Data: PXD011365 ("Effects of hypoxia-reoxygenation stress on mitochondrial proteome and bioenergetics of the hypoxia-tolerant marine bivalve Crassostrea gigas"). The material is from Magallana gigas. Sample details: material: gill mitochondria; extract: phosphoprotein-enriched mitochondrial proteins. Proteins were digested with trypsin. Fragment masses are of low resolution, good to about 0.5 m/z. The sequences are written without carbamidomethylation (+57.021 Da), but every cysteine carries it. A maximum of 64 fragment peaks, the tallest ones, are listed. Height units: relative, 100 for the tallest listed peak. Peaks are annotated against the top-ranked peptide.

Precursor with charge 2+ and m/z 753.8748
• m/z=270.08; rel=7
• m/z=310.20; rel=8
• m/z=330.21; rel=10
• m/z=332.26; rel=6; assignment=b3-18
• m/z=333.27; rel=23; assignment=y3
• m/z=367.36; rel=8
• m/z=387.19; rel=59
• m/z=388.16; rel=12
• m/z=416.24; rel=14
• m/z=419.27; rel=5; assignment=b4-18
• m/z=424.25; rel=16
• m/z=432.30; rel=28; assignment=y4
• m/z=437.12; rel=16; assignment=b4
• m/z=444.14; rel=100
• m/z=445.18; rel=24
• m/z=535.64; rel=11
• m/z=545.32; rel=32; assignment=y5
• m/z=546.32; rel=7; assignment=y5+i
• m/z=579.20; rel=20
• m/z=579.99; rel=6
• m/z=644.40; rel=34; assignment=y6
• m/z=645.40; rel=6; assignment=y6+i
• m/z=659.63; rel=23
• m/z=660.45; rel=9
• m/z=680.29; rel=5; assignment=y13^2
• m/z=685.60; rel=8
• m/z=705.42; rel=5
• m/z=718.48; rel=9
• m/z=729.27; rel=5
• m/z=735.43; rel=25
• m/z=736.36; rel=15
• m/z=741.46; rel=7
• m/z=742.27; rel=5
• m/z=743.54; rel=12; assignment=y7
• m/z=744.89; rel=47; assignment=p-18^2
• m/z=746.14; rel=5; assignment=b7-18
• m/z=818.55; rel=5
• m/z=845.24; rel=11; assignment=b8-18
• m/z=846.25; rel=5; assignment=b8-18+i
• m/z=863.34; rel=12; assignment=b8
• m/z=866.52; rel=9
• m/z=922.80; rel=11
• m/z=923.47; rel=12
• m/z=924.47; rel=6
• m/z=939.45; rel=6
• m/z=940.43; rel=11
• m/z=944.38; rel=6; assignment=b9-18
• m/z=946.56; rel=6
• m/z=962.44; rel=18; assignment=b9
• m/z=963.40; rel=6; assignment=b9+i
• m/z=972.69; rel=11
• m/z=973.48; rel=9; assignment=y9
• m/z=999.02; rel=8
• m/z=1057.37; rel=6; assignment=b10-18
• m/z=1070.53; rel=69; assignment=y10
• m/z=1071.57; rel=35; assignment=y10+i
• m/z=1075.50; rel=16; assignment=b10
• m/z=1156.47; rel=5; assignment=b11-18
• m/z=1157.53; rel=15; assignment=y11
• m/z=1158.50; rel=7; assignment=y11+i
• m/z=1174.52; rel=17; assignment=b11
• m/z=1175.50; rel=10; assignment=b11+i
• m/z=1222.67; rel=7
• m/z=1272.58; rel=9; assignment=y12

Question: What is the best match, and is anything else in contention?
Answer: FSDSPDDVVIVSAR
Estimated probability: 0.99
Next best: none close

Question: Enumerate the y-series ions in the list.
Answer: y3, y4, y5, y6, y7, y9, y10, y11, y12 and y13.

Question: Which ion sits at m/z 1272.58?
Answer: m/z 1272.58 = y12; the last 12 residues (DSPDDVVIVSAR), charge 1+.